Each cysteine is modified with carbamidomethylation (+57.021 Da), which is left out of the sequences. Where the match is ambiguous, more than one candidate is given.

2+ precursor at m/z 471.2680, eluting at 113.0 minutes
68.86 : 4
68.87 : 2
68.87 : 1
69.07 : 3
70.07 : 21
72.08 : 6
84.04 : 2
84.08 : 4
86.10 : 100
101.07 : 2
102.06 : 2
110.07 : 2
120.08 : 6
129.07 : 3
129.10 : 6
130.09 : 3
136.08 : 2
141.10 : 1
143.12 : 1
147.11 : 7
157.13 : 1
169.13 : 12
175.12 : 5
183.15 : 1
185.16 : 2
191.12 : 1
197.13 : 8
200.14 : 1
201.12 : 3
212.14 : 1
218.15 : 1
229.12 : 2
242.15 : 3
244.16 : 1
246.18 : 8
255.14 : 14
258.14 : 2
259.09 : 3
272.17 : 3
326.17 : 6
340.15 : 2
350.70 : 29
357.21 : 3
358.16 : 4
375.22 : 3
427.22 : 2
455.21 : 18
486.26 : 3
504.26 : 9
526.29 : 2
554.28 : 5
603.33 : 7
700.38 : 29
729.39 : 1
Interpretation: AGIPVEEVK 99%
Precursor mass error: -1.6 ppm
Matched intensity: 83%
Cleavages seen: 7 of 8
Protein match: Acetyl-CoA acetyltransferase, mitochondrial (acat1, Q6AZA0)
Residues: 72-80
Organism: Danio rerio
Measured neutral mass: 940.521 Da
Order taken from the database: A1-G2
Interpreted peaks:
y1 +K: 147.11
y2 +V: 246.18
y3 +E: 375.22
y4 +E: 504.26
y5 +V: 603.33
y6 +P: 700.38
y6^2+: 350.70
b2 +AG: 129.07
b3 +I: 242.15
y1-18: 129.10
y1-17: 130.09
y3-18: 357.21
y4-18: 486.26
a2: 101.07
internal PV-28: 169.13
internal PV: 197.13
internal VE-28: 201.12
internal VE: 229.12
internal EE: 259.09
internal PVE: 326.17
internal VEE-18: 340.15
internal VEE: 358.16
internal PVEE: 455.21
internal PVEEV: 554.28
imm P: 70.07
imm V: 72.08
imm E-18: 84.04
imm K-17: 84.08
imm L/I: 86.10
imm E: 102.06

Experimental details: The sample was taken from Danio rerio. Proteomics of whole brain homogenates from zebrafish larvae carrying the gabra1 sa43718 nonsense allele compared with wildtype siblings. Pools of nine brains per genotype with two biological replicates were analysed to find proteins with abnormal expression after loss of gabra1 function. Experimental condition: material: whole brain homogenate. The protease used was trypsin. The instrument used was Q Exactive.